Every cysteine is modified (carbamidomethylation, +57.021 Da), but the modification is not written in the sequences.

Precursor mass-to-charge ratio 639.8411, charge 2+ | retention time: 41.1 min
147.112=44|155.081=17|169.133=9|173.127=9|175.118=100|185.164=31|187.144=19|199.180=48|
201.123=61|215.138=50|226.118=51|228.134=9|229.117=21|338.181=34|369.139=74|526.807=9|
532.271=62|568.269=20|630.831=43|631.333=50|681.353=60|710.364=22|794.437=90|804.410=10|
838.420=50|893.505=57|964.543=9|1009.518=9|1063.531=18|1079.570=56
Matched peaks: 175.118 y1 +R | 338.181 y2 +Y | 568.269 y4 +TE | 681.353 y5 +L | 794.437 y6 +L | 893.505 y7 +V | 964.543 y8 +A | 1079.570 y9 +D | 369.139 b4-NH3 | 630.831 precursor-H2O 2+ | 187.144 int LT-CO | 215.138 int LT | 631.333 precursor-H2O 2+ isotope
Rank 1: QADAVLLTEYR
Certainty: 99%
PTMs: none; Chemical formula: C56H91N15O19; Precursor mass error: +4.8 ppm; Backbone bonds with an ion: 8 of 10; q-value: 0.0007

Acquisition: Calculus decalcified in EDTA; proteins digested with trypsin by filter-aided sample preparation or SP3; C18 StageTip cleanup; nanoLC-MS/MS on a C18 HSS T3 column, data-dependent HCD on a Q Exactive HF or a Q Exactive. The sample: organism: Homo sapiens; material: dental calculus (ancient). The enzyme used for digestion was trypsin. Instrument: Q Exactive HF.